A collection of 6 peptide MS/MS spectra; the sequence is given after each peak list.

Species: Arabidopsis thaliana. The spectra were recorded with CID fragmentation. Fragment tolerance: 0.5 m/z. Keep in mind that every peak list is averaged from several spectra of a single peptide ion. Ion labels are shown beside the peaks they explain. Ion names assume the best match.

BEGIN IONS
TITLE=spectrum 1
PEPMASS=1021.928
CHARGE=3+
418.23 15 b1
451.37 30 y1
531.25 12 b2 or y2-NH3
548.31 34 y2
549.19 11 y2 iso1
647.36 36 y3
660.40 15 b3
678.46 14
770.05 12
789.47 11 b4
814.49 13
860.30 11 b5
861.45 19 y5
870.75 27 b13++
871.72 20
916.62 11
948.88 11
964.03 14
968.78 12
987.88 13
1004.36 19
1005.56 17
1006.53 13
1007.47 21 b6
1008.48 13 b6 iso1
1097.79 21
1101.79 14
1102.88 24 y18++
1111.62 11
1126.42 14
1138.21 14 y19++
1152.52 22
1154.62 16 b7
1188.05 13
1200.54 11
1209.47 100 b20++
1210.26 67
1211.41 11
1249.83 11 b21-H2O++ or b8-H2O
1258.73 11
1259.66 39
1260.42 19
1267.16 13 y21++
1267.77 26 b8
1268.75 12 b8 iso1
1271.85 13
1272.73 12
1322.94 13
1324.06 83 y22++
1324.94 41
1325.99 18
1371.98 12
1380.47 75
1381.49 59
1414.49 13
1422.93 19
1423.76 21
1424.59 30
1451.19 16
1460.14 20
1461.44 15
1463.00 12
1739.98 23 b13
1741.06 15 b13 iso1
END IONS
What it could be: {"(+304.21)-IIEEAFFLATSGRPGPVLVDVPK(+304.21)": 0.99}
Protein match: Acetolactate synthase, chloroplastic (ALS, P17597)
Order not shown by the fragments: A9-R13, P14-L18, V19-D20

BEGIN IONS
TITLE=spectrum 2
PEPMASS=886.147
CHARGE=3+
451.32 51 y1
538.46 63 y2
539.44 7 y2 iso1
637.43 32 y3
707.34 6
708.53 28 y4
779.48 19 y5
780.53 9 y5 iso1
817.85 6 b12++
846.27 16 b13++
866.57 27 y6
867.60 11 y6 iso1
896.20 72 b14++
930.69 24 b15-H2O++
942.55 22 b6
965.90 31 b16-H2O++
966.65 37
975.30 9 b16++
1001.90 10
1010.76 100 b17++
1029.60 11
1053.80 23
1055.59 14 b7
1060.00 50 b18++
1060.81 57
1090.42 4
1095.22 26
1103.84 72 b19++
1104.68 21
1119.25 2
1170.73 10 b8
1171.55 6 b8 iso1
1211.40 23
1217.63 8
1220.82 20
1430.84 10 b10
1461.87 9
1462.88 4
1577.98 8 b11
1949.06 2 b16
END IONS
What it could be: {"(+304.21)-GFTNFALDFLM(+15.99)GGVSAAVSK(+304.21)": 0.99}
Protein match: ADP,ATP carrier protein 1, mitochondrial (AAC1, P31167)
Order not shown by the fragments: G1-A6, F9-L10

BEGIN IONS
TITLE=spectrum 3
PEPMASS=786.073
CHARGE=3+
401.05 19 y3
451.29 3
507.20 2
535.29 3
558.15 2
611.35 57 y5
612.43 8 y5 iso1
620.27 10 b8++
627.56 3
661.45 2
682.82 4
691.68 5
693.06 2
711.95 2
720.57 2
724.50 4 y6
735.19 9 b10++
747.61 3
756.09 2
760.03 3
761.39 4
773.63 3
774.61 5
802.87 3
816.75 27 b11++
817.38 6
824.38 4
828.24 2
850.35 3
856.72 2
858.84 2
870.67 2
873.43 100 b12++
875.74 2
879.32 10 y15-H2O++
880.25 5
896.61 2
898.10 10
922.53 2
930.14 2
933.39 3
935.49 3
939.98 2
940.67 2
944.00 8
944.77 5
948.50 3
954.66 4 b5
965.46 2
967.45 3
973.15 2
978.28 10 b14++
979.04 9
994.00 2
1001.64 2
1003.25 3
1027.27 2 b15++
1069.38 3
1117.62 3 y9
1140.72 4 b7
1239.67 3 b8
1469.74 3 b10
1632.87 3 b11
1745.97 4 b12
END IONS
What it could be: {"(+304.21)-IYELMDAVDDYIPIPQ(+0.98)R": 0.99}
Protein match: Elongation factor Tu, chloroplastic (TUFA, P17745)
Order not shown by the fragments: I1-M5, D6-A7, P13-I14, Q16-R17

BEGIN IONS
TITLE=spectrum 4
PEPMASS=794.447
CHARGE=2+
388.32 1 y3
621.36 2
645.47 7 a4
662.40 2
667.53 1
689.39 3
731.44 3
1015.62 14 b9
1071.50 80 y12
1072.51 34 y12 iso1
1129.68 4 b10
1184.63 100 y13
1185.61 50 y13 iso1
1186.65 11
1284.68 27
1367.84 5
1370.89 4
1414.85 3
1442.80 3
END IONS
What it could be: {"(+304.21)-VIGVGGGGNNAVNR": 0.90}
Protein match: Cell division protein FtsZ homolog 1, chloroplastic (FTSZ1, Q42545)
Order not shown by the fragments: G3-N9, V12-R14

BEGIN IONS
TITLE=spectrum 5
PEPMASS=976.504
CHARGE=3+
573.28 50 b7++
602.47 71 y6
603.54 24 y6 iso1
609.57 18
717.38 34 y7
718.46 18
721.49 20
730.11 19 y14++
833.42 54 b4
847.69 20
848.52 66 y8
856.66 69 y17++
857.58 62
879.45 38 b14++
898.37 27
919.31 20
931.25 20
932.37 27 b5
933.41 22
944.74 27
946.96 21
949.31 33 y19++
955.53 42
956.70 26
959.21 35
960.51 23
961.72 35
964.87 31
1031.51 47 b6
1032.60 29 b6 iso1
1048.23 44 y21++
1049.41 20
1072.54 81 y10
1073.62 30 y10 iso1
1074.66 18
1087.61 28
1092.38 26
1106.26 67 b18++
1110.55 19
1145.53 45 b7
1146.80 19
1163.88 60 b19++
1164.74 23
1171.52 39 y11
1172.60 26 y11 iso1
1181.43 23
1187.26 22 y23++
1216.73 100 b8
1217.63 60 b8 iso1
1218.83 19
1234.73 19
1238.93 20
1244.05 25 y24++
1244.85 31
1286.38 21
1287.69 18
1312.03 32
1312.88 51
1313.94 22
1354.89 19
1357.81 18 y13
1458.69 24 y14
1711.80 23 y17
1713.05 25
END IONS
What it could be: {"(+304.21)-HLYDVVNAPGVTADVSHMDTGAVVR": 0.99}
Protein match: Malate dehydrogenase 2, peroxisomal (PMDH2, Q9ZP05)
Order not shown by the fragments: Y3-D4, P9-V11, A13-D14, S16-H17, T20-R25

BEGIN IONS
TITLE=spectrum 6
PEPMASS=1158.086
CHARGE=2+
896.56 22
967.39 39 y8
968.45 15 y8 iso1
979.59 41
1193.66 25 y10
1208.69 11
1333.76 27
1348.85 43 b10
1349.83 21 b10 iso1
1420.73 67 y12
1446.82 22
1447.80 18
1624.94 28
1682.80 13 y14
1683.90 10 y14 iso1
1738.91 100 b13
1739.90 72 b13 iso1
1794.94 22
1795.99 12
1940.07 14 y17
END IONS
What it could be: {"(+304.21)-AGSIFDNILIC(+57.02)DDPAYAR": 0.90}
Protein match: Calreticulin-3 (CRT3, O04153)
Order not shown by the fragments: G2-I4, F5-D6, N7-I8, C11-D13, P14-R18